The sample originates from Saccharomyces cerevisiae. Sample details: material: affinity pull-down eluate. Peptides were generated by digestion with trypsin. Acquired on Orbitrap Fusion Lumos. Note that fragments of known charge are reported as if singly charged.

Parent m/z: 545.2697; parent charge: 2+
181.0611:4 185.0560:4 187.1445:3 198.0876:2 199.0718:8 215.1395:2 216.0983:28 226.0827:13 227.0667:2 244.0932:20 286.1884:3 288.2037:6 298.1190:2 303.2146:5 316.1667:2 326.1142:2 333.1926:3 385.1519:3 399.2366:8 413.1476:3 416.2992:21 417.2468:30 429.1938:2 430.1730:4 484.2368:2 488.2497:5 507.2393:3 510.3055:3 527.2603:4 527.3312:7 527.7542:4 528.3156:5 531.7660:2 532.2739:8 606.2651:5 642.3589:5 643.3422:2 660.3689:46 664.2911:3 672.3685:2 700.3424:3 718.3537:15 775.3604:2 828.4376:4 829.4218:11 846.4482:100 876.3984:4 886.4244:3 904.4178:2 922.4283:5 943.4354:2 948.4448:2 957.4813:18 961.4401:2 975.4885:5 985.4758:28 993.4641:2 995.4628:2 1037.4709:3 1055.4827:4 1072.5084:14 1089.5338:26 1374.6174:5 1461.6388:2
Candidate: NEWDELRK
Certainty: confident, 99%
Other contenders: -
Modifications: none
Chemical formula: C47H72N14O16
Mass error: -0.2 ppm
Share of listed intensity explained: 62%
Cleavages seen: 6 of 7
Termini: one end was not made by the enzyme
Fragment matches:
m/z 846.4482: y6
m/z 660.3689: y5
m/z 216.0983: a2
m/z 1089.5338: precursor
m/z 416.2992: y3
m/z 244.0932: b2
m/z 957.4813: y7-H2O
m/z 226.0827: b2-H2O
m/z 829.4218: y6-NH3
m/z 399.2366: internal ELR
m/z 527.3312: y4-H2O
m/z 528.3156: y4-NH3
m/z 488.2497: y7^2+
m/z 303.2146: y2
m/z 642.3589: y5-H2O
m/z 975.4885: y7
m/z 430.1730: b3
m/z 828.4376: y6-H2O
m/z 413.1476: b3-NH3
m/z 286.1884: y2-NH3
m/z 943.4354: b7
m/z 643.3422: y5-NH3
m/z 227.0667: b2-NH3